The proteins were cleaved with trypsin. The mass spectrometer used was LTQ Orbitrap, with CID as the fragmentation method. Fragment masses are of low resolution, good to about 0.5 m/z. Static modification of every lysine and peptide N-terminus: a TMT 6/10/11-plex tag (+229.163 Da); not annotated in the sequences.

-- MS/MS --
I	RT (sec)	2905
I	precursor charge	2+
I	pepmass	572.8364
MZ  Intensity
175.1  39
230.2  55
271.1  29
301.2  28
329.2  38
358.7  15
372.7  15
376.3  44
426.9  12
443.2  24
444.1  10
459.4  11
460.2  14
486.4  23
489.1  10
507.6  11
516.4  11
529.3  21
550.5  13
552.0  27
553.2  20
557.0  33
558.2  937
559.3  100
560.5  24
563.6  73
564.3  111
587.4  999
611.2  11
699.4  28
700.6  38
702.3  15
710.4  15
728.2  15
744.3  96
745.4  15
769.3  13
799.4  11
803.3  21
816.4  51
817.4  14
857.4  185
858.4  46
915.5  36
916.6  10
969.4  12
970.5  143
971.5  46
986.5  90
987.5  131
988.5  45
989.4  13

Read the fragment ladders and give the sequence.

From precursor m/z 572.8364 and charge 2+, the neutral mass comes to 1143.658 Da.

y series, read from the C-terminus, starting from water plus a proton (19.018):
y1 175.1: +156.1 = R
y 587.4: +412.3 = a stretch that the mass alone does not identify
y 816.4: +229.0 = tentatively D + N, or Q + T, order unknown
From the last y ion to the intact peptide (MH+): 328.3 = V with the terminal +229.16

Reading the b ions from the N-terminus, with a proton (1.007) as the start:
b1 329.2: +328.2 = V with the terminal +229.16
b2 443.2: +114.0 = N
b3 558.2: +115.0 = D
b4 744.3: +186.1 = W
b5 857.4: +113.1 = L/I
b6 970.5: +113.1 = L/I
Subtract the last b ion from the whole peptide (MH+, less water): 156.2 = R

Result: VNDWLLR, 1143.660 Da (calculated). The mass differences alone cannot distinguish L from I.

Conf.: secure, 99%
What each peak is:
* 175.1 = y1
* 587.4 = y4
* 816.4 = y6
* 329.2 = b1
* 443.2 = b2
* 558.2 = b3
* 744.3 = b4
* 857.4 = b5
* 970.5 = b6
* 271.1 = y2-NH3
* 301.2 = a1
* 559.3 = b3 isotope
* 745.4 = b4 isotope
* 817.4 = y6 isotope
* 858.4 = b5 isotope
* 971.5 = b6 isotope